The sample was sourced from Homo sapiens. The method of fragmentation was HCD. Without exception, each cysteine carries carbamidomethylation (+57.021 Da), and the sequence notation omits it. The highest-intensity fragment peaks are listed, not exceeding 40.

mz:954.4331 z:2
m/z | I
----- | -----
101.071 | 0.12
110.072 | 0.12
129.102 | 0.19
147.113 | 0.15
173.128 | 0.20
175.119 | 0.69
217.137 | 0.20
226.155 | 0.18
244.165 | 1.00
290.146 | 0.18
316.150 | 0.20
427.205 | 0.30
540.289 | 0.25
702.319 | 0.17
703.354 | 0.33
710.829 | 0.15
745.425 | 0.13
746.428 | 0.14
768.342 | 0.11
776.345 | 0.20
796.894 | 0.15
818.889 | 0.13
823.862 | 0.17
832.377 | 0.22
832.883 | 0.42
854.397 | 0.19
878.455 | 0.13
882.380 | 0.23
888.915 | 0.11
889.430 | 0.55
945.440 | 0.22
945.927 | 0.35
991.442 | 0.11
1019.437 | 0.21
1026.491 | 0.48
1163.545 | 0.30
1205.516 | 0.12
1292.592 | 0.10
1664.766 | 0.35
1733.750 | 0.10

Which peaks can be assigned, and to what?
101.071 imm(Q), 110.072 imm(H), 175.119 y1, 217.137 a2, 290.146 y2, 427.205 y3, 540.289 y4, 702.319 y10-NH3^2, 703.354 y5, 710.829 y10^2, 768.342 y11^2, 823.862 y12-NH3^2, 832.377 y12^2, 832.883 y12^2 M+1, 882.380 b7, 888.915 y13^2, 889.430 y6, 945.927 prec-NH3^2, 991.442 a8, 1019.437 b8, 1026.491 y7, 1163.545 y8, 1205.516 b9, 1292.592 y9, 1733.750 b13

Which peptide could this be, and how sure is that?
1. MLQDQEHHWYLHDR - 99%